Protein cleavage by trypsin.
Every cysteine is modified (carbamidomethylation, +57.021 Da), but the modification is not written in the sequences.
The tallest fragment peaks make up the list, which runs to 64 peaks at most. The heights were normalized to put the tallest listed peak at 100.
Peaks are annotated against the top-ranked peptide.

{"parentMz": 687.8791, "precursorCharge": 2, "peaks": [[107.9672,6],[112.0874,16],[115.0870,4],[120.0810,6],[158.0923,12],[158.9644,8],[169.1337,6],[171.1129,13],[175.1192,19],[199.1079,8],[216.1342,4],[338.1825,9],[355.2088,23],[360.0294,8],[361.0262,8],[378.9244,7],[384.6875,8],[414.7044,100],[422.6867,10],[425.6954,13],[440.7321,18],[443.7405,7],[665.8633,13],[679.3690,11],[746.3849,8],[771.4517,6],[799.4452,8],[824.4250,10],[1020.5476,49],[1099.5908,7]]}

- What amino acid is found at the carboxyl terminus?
  R (arginine).

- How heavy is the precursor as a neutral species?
  1373.744 Da, which is the difference m/z − 1.00728 multiplied by 2.

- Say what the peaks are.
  [(112.0874, "immonium R-NH3"), (120.0810, "immonium F"), (158.0923, "y1-NH3"), (171.1129, "a2"), (175.1192, "y1"), (199.1079, "b2"), (338.1825, "b3-NH3"), (355.2088, "b3"), (679.3690, "parent-NH3(2+)"), (771.4517, "a7"), (799.4452, "b7"), (824.4250, "y7"), (1020.5476, "y9"), (1099.5908, "b10")]

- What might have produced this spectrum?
  PTRPVTFVSNTR (confident)